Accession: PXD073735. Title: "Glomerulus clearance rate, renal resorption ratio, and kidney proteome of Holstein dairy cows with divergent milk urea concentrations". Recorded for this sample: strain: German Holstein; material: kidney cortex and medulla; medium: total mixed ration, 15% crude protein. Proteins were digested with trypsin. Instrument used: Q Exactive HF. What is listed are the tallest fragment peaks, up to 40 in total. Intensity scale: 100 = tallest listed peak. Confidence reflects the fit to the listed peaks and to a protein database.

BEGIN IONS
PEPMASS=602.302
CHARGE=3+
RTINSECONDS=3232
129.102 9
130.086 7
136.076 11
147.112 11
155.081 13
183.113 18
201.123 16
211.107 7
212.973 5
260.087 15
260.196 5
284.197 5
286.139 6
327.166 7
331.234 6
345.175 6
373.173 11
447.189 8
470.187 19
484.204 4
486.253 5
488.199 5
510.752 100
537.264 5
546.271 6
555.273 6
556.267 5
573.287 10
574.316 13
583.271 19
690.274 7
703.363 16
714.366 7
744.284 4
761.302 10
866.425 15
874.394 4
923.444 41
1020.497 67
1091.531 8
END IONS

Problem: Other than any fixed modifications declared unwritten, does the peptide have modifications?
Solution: No modifications to list.

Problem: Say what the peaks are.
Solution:
m/z 129.102: y1-H2O
m/z 130.086: y1-NH3
m/z 136.076: immonium Y
m/z 147.112: y1
m/z 155.081: int PG
m/z 201.123: a2
m/z 211.107: b2-H2O
m/z 260.087: int SDG
m/z 260.196: y2
m/z 284.197: int GII
m/z 286.139: int DGI
m/z 331.234: y3
m/z 373.173: int SDGI
m/z 447.189: int PGYE
m/z 470.187: b5-H2O
m/z 488.199: b5
m/z 510.752: y9++
m/z 537.264: y10-H2O++
m/z 546.271: y10++
m/z 574.316: y5
m/z 583.271: b6-H2O
m/z 690.274: int PGYENE
m/z 703.363: y6
m/z 714.366: b7
m/z 866.425: y7
m/z 923.444: y8
m/z 1020.497: y9
m/z 1091.531: y10

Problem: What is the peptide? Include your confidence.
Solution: EVSDGIIAPGYENEALK
Assignment confidence: almost certain
Competing matches: none found

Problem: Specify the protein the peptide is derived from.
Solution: Bifunctional purine biosynthesis protein ATIC (ATIC, Q0VCK0), residues 336 to 352.